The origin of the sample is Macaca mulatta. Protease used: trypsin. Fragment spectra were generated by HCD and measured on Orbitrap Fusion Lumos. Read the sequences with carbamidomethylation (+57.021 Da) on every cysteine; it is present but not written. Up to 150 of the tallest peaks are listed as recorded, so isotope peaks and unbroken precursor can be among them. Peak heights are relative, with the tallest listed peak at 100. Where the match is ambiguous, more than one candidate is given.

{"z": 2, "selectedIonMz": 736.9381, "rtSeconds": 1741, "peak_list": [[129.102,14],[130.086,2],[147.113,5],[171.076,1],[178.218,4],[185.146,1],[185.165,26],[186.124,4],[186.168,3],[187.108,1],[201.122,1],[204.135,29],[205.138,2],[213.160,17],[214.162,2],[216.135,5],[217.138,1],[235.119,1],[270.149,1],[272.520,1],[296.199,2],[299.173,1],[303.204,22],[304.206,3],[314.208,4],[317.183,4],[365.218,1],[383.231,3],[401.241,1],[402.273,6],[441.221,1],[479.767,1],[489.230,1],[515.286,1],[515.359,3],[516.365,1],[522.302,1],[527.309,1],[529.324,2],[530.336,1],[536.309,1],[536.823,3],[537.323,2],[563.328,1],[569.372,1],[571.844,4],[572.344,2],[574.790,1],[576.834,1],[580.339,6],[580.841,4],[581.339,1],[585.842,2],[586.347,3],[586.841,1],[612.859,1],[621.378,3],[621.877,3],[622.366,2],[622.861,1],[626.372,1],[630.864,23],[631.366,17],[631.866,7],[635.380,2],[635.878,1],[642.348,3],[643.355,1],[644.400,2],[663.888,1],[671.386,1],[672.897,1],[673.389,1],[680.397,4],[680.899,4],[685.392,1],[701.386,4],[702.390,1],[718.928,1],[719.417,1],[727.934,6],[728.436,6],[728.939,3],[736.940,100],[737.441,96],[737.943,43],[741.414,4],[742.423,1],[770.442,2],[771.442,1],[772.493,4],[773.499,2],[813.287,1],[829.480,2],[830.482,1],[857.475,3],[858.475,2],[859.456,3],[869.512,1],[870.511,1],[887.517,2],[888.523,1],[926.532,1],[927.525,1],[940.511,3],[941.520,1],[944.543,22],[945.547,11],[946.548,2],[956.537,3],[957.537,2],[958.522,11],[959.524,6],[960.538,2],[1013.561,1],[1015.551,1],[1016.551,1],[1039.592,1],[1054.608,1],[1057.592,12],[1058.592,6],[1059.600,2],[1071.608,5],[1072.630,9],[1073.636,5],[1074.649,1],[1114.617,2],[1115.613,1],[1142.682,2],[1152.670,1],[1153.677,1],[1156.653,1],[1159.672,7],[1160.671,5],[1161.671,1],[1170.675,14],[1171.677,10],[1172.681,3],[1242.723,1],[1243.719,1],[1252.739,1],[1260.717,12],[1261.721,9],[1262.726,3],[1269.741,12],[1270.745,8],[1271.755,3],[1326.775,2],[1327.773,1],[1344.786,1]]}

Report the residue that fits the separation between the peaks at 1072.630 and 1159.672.
gap=87.042; residue=serine (S); residue mass=87.032

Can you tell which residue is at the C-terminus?
K = lysine.

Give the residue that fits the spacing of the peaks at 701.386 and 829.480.
The separation is 128.094, consistent with lysine (K) at residue mass 128.095.

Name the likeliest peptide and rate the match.
LVTSKGDKELVVGK (99%)

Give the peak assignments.
  129.102 y1-H2O
  130.086 y1-NH3
  147.113 y1
  185.165 a2
  186.124 y2-H2O
  186.168 a2 M+1
  187.108 y2-NH3
  201.122 int(VT)
  204.135 y2
  205.138 y2 M+1
  213.160 b2
  214.162 b2 M+1
  216.135 int(SK)
  217.138 int(SK) M+1
  296.199 b3-H2O
  299.173 int(TSK-H2O)
  303.204 y3
  304.206 y3 M+1
  314.208 b3
  317.183 int(TSK)
  383.231 b4-H2O
  401.241 b4
  402.273 y4
  479.767 b9^2
  515.359 y5
  516.365 y5 M+1
  536.309 b10^2
  536.823 y10^2
  537.323 y10^2 M+1
  576.834 b11-H2O^2
  580.339 y11^2
  580.841 y11^2 M+1
  581.339 y11^2 M+2
  585.842 b11^2
  586.347 b11^2 M+1
  626.372 b12-H2O^2
  630.864 y12^2
  631.366 y12^2 M+1
  631.866 y12^2 M+2
  635.380 b12^2
  635.878 b12^2 M+1
  644.400 y6
  663.888 b13^2
  671.386 y13-H2O^2
  673.389 a7
  680.397 y13^2
  680.899 y13^2 M+1
  701.386 b7
  702.390 b7 M+1
  727.934 prec-H2O^2
  728.436 prec-H2O^2 M+1
  728.939 prec-H2O^2 M+2
  736.940 prec^2
  737.441 prec^2 M+1
  737.943 prec^2 M+2
  772.493 y7
  773.499 y7 M+1
  829.480 b8
  830.482 b8 M+1
  869.512 y8-H2O
  887.517 y8
  888.523 y8 M+1
  926.532 y9-H2O
  940.511 b9-H2O
  941.520 b9-H2O M+1
  944.543 y9
  945.547 y9 M+1
  946.548 y9 M+2
  958.522 b9
  959.524 b9 M+1
  1071.608 b10
  1072.630 y10
  1073.636 y10 M+1
  1074.649 y10 M+2
  1142.682 a11
  1152.670 b11-H2O
  1153.677 b11-H2O M+1
  1159.672 y11
  1160.671 y11 M+1
  1161.671 y11 M+2
  1170.675 b11
  1171.677 b11 M+1
  1172.681 b11 M+2
  1260.717 y12
  1261.721 y12 M+1
  1262.726 y12 M+2
  1269.741 b12
  1270.745 b12 M+1
  1271.755 b12 M+2
  1326.775 b13
  1327.773 b13 M+1